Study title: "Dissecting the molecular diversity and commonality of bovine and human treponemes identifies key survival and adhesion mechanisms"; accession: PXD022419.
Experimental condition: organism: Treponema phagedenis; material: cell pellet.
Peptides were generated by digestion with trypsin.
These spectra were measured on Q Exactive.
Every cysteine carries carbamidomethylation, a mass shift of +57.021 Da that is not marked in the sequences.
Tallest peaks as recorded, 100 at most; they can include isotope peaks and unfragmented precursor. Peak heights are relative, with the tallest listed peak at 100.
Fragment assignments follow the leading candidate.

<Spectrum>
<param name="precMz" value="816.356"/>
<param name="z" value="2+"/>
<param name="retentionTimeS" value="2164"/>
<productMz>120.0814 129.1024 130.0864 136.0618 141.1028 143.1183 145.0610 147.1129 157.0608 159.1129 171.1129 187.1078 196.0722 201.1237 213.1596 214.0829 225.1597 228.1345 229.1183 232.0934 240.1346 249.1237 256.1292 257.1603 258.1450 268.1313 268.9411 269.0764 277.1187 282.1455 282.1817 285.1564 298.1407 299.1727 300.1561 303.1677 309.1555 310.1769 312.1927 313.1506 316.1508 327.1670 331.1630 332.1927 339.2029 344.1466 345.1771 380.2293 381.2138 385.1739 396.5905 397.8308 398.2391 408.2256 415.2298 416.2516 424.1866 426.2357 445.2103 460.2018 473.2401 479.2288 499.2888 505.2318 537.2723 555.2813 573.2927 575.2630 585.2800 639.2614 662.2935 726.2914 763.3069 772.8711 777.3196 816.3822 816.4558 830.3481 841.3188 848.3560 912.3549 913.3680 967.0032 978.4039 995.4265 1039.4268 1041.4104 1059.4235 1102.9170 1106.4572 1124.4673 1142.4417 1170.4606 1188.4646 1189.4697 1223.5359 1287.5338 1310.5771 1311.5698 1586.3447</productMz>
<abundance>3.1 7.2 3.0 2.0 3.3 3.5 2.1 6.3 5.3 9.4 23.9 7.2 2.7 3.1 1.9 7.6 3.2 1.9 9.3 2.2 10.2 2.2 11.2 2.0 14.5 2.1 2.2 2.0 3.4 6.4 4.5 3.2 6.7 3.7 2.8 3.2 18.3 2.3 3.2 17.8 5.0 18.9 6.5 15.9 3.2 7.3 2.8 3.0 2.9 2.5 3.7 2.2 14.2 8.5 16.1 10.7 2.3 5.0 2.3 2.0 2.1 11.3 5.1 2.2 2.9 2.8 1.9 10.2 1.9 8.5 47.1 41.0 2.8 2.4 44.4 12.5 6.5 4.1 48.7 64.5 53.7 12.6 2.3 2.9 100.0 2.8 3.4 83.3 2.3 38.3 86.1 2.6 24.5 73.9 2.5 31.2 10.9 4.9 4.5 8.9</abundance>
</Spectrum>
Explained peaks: 147.1129 [y1 +K], 332.1927 [y3 +GQ], 479.2288 [y4 +M[Oxidation]], 639.2614 [y5 +C], 726.2914 [y6 +S], 841.3188 [y7 +D], 912.3549 [y8 +A], 1059.4235 [y9 +F], 1188.4646 [y10 +E], 1287.5338 [y11 +V], 171.1129 [b2 +LG], 258.1450 [b3 +S], 345.1771 [b4 +S], 573.2927 [b6 +VE], 129.1024 [y1-H2O], 130.0864 [y1-NH3], 257.1603 [y2-H2O], 415.2298 [y4-CH4SO], 575.2630 [y5-CH4SO], 662.2935 [y6-CH4SO], 777.3196 [y7-CH4SO], 848.3560 [y8-CH4SO], 995.4265 [y9-CH4SO], 1041.4104 [y9-H2O], 1124.4673 [y10-CH4SO], 1170.4606 [y10-H2O], 1223.5359 [y11-CH4SO], 1310.5771 [y12-CH4SO], 240.1346 [b3-H2O], 327.1670 [b4-H2O], 426.2357 [b5-H2O], 555.2813 [b6-H2O], 143.1183 [a2], 214.0829 [int. GSS-H2O], 232.0934 [int. GSS], 298.1407 [int. SVE-H2O], 316.1508 [int. SVE], 331.1630 [int. GSSV], 120.0814 [F immonium], 1189.4697 [y10 13C], 1311.5698 [y12-CH4SO 13C]
Best candidate: LGSSVEFADSCM[Oxidation]GQK (99%)
Calculated mass: 1630.6967 Da; Matched intensity: 74%; Backbone bonds with an ion: 12 of 14; Observed mass: 1630.697 Da; Order not shown by the fragments: L1-G2, G13-Q14